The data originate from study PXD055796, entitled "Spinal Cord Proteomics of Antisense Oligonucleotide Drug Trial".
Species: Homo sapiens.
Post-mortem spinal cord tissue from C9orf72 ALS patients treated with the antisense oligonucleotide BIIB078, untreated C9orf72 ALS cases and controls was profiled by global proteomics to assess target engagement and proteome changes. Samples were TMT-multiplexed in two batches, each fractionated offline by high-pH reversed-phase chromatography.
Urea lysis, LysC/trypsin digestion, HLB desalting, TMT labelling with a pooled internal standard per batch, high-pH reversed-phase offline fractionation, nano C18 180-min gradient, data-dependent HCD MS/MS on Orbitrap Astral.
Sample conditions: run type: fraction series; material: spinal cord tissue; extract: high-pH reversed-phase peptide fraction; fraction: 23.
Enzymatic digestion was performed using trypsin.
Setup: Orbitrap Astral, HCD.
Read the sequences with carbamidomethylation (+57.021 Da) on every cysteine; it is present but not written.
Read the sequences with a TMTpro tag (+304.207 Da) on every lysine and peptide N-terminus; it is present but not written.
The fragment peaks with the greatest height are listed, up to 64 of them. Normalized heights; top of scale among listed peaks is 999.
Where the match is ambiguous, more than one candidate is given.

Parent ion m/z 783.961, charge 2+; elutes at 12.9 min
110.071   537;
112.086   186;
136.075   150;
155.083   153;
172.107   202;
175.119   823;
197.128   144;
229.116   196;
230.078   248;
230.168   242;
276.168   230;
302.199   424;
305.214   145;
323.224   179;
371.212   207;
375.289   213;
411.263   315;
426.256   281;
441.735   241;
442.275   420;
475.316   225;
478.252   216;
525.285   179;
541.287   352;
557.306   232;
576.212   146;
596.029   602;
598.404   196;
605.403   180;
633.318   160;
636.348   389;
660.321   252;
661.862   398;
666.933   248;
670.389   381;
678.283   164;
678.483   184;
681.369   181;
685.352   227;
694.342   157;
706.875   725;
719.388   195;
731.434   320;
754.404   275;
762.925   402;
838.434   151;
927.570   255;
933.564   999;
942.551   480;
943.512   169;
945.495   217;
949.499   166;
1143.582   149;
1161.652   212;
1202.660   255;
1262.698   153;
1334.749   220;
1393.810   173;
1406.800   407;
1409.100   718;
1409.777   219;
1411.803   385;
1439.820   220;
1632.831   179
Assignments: 175.119 y1 | 933.564 y8 | 1161.652 y10 | 442.275 y4-H2O | 670.389 y6-NH3 | 112.086 Imm-R-NH3 | 305.214 tag ion
Sequence: TLDVFNITIAR
Confidence: 90%
Lower-ranked matches: n/a
Molecular formula: C65[13C]7H120N16[15N]2O20; Theoretical neutral mass: 1565.9102 Da; Explained intensity: 17%; Bond coverage: 3 of 10; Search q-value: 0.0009